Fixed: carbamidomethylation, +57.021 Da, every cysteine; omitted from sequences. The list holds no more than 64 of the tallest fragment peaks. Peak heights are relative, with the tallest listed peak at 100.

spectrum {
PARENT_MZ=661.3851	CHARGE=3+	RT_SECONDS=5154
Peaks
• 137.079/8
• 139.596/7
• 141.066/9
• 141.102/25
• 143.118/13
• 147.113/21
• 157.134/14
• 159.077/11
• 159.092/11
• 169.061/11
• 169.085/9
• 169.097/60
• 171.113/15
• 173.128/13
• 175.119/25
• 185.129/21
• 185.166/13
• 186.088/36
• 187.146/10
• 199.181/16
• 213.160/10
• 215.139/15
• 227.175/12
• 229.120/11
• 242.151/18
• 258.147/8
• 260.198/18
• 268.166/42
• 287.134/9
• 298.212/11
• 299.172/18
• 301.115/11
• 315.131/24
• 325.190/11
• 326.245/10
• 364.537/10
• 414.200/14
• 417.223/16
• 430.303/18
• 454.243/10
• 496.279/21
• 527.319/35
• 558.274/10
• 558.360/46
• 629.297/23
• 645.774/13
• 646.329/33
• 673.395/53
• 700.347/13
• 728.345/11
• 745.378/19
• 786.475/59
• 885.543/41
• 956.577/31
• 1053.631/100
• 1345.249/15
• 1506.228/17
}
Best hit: ANEFLAVALPAVIDQGILK
Posterior probability: 0.99
Monoisotopic mass: 1981.1248 Da; Precursor mass error: +4.4 ppm; Bond coverage: 13 of 18; Neutral mass: 1981.133 Da; Residues whose order the peaks leave open: A1-N2, F4-A6, V7-L9
Fragment ions:
ion	m/z
y10	1053.631
int. PA	169.097
y7	786.475
y6	673.395
y5	558.360
int. PAV	268.166
y8	885.543
b2	186.088
y10++	527.319
b6	646.329
y9	956.577
int. PA-CO	141.102
b3	315.131
b6-NH3	629.297
y1	147.113
int. PAVID	496.279
int. LA	185.129
int. AVA	242.151
int. QGI	299.172
y2	260.198
y4	430.303
int. IL-CO	199.181
int. AV	171.113
int. LA-CO	157.134
int. IDQG	414.200
int. AV-CO	143.118
int. VI-CO	185.166
int. IL	227.175
b2-NH3	169.061
int. DQG	301.115
int. ID	229.120
y3++	187.146
int. VI	213.160
a3	287.134

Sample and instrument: Digested with trypsin. Fragmentation was carried out by HCD.